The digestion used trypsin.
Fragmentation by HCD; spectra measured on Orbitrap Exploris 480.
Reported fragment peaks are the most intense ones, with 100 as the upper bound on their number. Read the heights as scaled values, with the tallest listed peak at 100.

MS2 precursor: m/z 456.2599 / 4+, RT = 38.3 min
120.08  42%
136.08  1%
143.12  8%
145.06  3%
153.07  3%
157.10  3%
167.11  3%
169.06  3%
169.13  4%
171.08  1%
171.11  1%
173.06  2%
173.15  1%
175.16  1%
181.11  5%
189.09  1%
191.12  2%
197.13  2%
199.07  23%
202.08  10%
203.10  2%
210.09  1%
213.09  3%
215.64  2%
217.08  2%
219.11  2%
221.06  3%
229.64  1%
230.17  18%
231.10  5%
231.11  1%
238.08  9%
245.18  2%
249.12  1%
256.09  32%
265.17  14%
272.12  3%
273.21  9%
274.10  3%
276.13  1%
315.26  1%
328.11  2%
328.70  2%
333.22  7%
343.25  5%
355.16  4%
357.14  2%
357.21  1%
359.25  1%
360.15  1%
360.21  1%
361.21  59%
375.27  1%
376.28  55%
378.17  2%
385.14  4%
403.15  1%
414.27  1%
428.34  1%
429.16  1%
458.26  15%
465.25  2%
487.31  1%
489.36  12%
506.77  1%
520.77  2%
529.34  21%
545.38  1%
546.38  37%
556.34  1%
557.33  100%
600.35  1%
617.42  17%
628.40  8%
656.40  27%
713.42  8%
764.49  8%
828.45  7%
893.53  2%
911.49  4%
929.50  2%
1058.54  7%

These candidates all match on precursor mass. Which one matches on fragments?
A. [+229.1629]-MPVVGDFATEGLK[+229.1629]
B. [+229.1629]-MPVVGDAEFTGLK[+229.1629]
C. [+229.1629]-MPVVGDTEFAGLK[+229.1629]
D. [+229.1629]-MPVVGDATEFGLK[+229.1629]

C fits best. Count of matched b and y ions: 10 for A, 10 for B, 15 for C and 10 for D.

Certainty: confident
Fragment ions: y1 +K[+229.1629] at 376.28 | y2 +L at 489.36 | y2++ at 245.18 | y3 +G at 546.38 | y4 +A at 617.42 | y5 +F at 764.49 | y6 +E at 893.53 | b1 +[+229.1629]-M at 361.21 | b2 +P at 458.26 | b3 +V at 557.33 | b4 +V at 656.40 | b5 +G at 713.42 | b6 +D at 828.45 | b7 +T at 929.50 | b8 +E at 1058.54 | y1-NH3 at 359.25 | b7-H2O at 911.49 | a1 at 333.22 | a3 at 529.34 | a4 at 628.40 | int. GL-CO at 143.12 | int. GD-CO at 145.06 | int. VG at 157.10 | int. PV-CO at 169.13 | int. GL at 171.11 | int. GD at 173.06 | int. DT-CO at 189.09 | int. FA-CO at 191.12 | int. PV at 197.13 | int. DT-H2O at 199.07 | int. TE-CO at 203.10 | int. TE-H2O at 213.09 | int. DT at 217.08 | int. FA at 219.11 | int. TE at 231.10 | int. GDT-H2O at 256.09 | int. VGD at 272.12 | int. GDT at 274.10 | int. FAG at 276.13 | int. TEF-H2O at 360.15 | int. TEF at 378.17 | int. GDTE at 403.15 | immonium F at 120.08 | whole tag at 230.17